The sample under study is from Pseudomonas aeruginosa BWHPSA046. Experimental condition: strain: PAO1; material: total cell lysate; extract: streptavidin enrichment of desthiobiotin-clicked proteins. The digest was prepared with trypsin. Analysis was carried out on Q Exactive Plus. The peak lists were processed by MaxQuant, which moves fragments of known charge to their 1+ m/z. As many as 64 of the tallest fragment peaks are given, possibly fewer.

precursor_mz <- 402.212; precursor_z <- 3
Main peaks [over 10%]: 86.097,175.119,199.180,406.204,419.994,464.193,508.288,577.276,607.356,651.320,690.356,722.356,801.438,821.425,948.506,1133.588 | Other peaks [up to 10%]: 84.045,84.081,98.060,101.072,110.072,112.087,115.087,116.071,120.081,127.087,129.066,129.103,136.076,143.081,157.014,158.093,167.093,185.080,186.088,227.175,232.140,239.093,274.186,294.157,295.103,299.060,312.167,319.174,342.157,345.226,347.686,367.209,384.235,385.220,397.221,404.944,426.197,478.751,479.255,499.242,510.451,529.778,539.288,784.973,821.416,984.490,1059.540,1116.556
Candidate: AGQFH[Carbamidomethyl]VYAVR 0.90
Order not shown by the fragments: none
Assignments:
ion	m/z
imm. Q-NH3	84.045
a(2)	101.072
imm. H	110.072
imm. R-NH3	112.087
imm. F	120.081
b(2)	129.066
imm. Y	136.076
y(1)-NH3	158.093
y(1)	175.119
y(2)	274.186
y(3)	345.226
y(4)	508.288
y(5)	607.356
y(6)	801.438
y(7)	948.506
y(8)-NH3	1059.540
y(9)-NH3	1116.556
y(9)	1133.588